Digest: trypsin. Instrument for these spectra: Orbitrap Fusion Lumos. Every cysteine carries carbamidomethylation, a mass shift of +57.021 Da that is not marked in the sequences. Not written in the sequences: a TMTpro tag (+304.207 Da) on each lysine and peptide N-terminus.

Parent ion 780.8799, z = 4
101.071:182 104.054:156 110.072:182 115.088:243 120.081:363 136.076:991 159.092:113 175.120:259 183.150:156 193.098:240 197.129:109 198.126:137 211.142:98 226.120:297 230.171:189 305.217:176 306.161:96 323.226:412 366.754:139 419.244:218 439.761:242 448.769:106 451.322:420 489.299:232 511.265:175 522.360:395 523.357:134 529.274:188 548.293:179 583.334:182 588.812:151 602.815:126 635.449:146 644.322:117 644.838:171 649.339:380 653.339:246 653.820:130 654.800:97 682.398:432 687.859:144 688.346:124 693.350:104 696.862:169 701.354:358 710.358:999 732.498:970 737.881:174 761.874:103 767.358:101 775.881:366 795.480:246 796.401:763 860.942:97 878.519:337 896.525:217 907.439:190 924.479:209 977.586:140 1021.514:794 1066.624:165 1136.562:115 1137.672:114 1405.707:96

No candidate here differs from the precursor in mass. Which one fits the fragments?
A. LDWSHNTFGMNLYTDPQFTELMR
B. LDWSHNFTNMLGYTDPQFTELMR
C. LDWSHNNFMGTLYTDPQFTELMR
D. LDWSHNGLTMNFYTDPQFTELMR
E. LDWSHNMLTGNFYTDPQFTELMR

Which one? B, LDWSHNFTNMLGYTDPQFTELMR.

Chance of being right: 99%
Fragment assignments: 175.120 y1, 306.161 y2, 419.244 y3, 548.293 y4, 649.339 y5, 796.401 y6, 924.479 y7, 1021.514 y8, 511.265 y8(2+), 1136.562 y9, 529.274 b6(2+), 602.815 b7(2+), 653.339 b8(2+), 710.358 b9(2+), 775.881 b10(2+), 860.942 b12(2+), 907.439 y7-NH3, 644.322 b8-H2O(2+), 701.354 b9-H2O(2+), 767.358 b10-NH3(2+), 198.126 internal PQ-CO, 226.120 internal PQ, 101.071 imm. Q, 104.054 imm. M, 110.072 imm. H, 120.081 imm. F, 136.076 imm. Y, 159.092 imm. W, 305.217 cleaved tag
Further peaks fit a co-eluting peptide: MFVLTVAAENQVPLAK [z=3] - 451.322 y1, 522.360 y2, 635.449 y3, 682.398 b3, 732.498 y4, 795.480 b4, 896.525 b5, 1137.672 b8